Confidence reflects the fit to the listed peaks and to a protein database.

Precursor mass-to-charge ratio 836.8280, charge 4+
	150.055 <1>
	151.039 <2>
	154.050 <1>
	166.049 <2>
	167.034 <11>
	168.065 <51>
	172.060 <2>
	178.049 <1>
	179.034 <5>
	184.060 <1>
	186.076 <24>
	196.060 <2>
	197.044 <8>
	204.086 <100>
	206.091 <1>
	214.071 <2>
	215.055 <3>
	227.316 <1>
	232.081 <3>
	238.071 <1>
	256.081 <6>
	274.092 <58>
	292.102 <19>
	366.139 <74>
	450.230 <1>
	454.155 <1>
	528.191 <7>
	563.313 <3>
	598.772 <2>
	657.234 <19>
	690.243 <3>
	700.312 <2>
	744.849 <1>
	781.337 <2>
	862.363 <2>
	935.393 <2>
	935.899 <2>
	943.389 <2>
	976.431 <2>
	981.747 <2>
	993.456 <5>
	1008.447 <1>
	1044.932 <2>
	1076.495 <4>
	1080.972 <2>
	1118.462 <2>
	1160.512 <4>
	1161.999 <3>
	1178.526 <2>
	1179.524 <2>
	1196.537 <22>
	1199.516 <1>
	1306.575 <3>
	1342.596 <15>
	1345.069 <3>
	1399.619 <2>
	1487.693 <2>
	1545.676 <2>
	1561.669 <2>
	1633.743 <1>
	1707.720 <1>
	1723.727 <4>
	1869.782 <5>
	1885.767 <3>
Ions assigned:
204.086 → ox HexNAc
366.139 → ox HexHexNAc
274.092 → ox NeuAc-H2O
168.065 → ox HexNAc-2H2O
186.076 → ox HexNAc-H2O
1196.537 → Y1
657.234 → ox HexHexNAcNeuAc
292.102 → ox NeuAc
1342.596 → Y1+Fuc
528.191 → ox Hex2HexNAc
993.456 → Y0
1723.727 → Y4
563.313 → y(5)
1885.767 → Y5
862.363 → Y4^2
700.312 → Y2^2
598.772 → Y1^2
943.389 → Y5^2
1399.619 → Y2
1561.669 → Y3
1545.676 → Y2+Fuc
781.337 → Y3^2
450.230 → y(4)
Matches:
1) N(+2350.83)NSDISSTR 0.90
Elemental formula: C127H210N20O83
Mass error: +0.1 ppm
Matched intensity: 80%
Bond coverage: 2 of 8
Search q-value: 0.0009
Residues the ladder does not order: N1-D4, S6-R9

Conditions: Proteins digested either in solution (ISD) or by protein aggregation capture (PAC); optional plasma pretreatments coded SMSC and RPR; LC-MS/MS proteomics. Conditions of this sample: material: plasma. Proteins were subjected to digestion with trypsin. Acquired with HCD fragmentation.